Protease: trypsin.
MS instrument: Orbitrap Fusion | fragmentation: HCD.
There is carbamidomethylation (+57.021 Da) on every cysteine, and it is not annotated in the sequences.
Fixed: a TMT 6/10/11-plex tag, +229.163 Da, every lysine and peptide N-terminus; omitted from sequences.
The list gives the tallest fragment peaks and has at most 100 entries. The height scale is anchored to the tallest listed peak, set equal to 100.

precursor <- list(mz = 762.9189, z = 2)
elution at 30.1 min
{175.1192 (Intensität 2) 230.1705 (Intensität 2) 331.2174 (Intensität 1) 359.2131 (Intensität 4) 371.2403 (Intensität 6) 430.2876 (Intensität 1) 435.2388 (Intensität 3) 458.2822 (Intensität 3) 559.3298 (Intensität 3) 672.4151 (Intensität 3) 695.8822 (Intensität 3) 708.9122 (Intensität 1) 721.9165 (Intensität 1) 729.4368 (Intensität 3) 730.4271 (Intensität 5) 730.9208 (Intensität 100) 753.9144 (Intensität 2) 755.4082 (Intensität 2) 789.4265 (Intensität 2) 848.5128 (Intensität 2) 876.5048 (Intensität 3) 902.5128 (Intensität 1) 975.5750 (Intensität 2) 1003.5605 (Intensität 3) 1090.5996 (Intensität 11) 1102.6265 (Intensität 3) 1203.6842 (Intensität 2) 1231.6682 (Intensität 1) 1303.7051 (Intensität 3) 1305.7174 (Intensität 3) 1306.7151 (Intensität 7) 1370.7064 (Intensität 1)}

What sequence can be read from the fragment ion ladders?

The 2+ precursor at m/z 762.9189 corresponds to a neutral mass of 1523.823 Da.

b series, reading in from the N-terminus, initial value a proton (1.007):
b1 359.2131: +358.2058 = E with the terminal +229.16
b2 458.2822: +99.0691 = V
b3 559.3298: +101.0476 = T
b4 672.4151: +113.0853 = L/I
b5 729.4368: +57.0217 = G
b6 876.5048: +147.0680 = F
b7 975.5750: +99.0702 = V
b8 1090.5996: +115.0246 = D
b9 1203.6842: +113.0846 = L/I
Last b -> MH+ - H2O (whole peptide): 303.14 = a gap, perhaps M(+15.99) + R

These steps get as far as EVTLGFVDL{303.14}, leaving the gaps open. Read L as L or I.

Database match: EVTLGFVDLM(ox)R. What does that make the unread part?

303.14: M(ox)R, 303.137 by calculation
The whole peptide comes to 1523.822 Da, against 1523.823 measured.

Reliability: 99%
Peak identities: precursor-CH4SO++ (730.9208) | b8+ (1090.5996) | y3-CH4SO+ (371.2403) | b1+ (359.2131) | b5+ (729.4368) | b6+ (876.5048) | y10-CH4SO+ (1102.6265) | y9-CH4SO+ (1003.5605) | y3+ (435.2388) | b2+ (458.2822) | b3+ (559.3298) | b4+ (672.4151) | y1+ (175.1192) | b7+ (975.5750) | y7-CH4SO+ (789.4265) | tag ion (230.1705) | a6+ (848.5128) | b9+ (1203.6842) | precursor-H2O++ (753.9144) | a1+ (331.2174) | y8-CH4SO+ (902.5128) | a2+ (430.2876)